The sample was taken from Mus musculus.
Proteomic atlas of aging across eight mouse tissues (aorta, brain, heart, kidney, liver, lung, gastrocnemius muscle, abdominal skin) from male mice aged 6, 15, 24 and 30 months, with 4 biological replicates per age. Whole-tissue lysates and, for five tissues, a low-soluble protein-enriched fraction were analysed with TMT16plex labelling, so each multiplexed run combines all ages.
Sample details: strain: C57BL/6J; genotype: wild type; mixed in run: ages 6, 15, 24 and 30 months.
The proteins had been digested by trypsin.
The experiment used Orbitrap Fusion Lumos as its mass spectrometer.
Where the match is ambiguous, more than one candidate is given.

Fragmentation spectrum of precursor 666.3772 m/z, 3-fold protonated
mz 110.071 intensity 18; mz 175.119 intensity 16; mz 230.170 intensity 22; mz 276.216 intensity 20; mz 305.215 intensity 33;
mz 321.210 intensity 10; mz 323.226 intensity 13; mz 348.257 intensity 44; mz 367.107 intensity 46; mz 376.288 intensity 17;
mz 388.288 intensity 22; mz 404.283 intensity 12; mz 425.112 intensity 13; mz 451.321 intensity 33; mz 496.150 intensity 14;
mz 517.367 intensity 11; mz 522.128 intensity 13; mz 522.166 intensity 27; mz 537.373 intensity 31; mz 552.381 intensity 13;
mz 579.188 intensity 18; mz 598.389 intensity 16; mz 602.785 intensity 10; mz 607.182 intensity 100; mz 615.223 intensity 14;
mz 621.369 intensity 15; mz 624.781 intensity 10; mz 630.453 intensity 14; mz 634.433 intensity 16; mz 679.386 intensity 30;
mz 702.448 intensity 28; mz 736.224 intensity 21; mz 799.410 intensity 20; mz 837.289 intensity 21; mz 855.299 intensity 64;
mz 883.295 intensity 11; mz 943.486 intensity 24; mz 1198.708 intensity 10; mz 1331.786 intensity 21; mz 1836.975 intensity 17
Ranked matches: {"[TMTpro]-K[TMTpro]QFADIAYNYR": "uncertain"}
Neutral mass: 1996.110 Da
Ion assignments:
- y1 +R, 175.119
- y6, 799.410
- b5, 1198.708
- whole tag, 305.215